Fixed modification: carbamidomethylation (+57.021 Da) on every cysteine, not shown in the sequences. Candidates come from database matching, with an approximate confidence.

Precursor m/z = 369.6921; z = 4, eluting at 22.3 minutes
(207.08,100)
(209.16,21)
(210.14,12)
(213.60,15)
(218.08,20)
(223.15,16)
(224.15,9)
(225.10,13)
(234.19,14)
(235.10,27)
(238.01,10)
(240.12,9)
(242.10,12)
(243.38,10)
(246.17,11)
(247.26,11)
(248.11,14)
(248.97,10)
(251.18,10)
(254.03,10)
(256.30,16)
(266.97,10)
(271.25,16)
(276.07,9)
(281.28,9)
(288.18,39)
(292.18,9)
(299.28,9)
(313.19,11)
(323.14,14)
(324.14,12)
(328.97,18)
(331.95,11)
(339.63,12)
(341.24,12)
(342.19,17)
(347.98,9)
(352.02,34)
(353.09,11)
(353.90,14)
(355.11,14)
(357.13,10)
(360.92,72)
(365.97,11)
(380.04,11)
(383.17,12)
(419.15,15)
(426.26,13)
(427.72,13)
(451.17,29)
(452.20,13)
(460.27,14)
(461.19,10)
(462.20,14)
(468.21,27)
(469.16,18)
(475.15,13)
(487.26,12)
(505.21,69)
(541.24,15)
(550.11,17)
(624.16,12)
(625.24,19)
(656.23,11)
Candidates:
1. IKLSYNTDDAHAK (95%)
Chemical formula: C64H102N18O22 | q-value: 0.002 | Protein's organism: Bacillus subtilis | Neutral mass: 1474.739 Da | Order not fixed by the main ion series: I1-K2, L3-T7, A10-H11, A12-K13
Identified fragments:
* 468.21 = b8^2+
* 218.08 = y2
* 541.24 = y5
* 355.11 = y3 or b3
* 426.26 = y4
* 242.10 = b2
* 656.23 = y6

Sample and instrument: The sample under study is from Bacillus subtilis subsp. subtilis NCIB 3610 = ATCC 6051 = DSM 10. Sample details: strain: NCIB 3610; material: pellicle biofilm cells; time: 28 h. Proteins were cut into peptides with trypsin. Fragmented using HCD. The fragment scans are low resolution (about ±0.5 m/z).